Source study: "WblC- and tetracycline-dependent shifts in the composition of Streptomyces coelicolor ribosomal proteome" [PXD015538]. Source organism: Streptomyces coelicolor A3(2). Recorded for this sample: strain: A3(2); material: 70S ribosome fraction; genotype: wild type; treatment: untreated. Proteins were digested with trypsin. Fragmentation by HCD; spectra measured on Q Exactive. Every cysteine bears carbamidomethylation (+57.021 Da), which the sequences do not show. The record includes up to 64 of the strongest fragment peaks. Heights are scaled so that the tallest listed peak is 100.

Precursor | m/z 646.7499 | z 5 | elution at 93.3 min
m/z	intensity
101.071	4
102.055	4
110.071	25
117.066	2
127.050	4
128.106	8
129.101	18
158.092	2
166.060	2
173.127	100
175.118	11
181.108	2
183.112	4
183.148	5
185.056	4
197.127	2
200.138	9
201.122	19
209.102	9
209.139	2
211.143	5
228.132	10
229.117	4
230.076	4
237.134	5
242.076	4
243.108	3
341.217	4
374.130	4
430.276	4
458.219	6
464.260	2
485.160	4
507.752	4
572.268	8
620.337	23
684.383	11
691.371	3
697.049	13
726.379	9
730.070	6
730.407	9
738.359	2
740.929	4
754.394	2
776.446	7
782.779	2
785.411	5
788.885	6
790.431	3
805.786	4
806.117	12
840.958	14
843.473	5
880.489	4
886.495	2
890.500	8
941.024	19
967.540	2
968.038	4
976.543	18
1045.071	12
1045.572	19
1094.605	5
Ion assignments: 175.118 -> y1 | 430.276 -> y4 | 785.411 -> y7 | 620.337 -> y11++ | 684.383 -> y12++ | 740.929 -> y13++ | 776.446 -> y14++ | 840.958 -> y15++ | 890.500 -> y16++ | 941.024 -> y17++ | 976.543 -> y18++ | 1045.071 -> y19++ | 697.049 -> y19+++ | 1094.605 -> y20++ | 730.070 -> y20+++ | 805.786 -> y22+++ | 843.473 -> y23+++ | 201.122 -> b2 | 158.092 -> y1-NH3 | 967.540 -> y18-H2O++ | 968.038 -> y18-NH3++ | 183.112 -> b2-H2O | 173.127 -> a2 | 181.108 -> internal HA-CO | 200.138 -> internal IN-CO | 209.102 -> internal HA | 209.139 -> internal VH-CO | 228.132 -> internal IN | 229.117 -> internal VE | 230.076 -> internal DN | 237.134 -> internal VH | 243.108 -> internal NQ | 341.217 -> internal INI | 374.130 -> internal GSDN | 464.260 -> internal NIVH | 101.071 -> Imm-Q | 102.055 -> Imm-E | 110.071 -> Imm-H | 730.407 -> y20+++ iso1 | 806.117 -> y22+++ iso1 | 1045.572 -> y19++ iso1
Candidate sequences:
- SLGSDNQINIVHATVEALKGLQRPEEIAAR (confidence 99%)
Modified residues: none; Monoisotopic mass: 3228.7215 Da; Mass error: -2.6 ppm; Explained intensity: 80%; Cleavages seen: 16 of 29; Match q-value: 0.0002; Protein: Small ribosomal subunit protein uS5 (rpsE, P46790); Location: 150-179; Observed mass: 3228.713 Da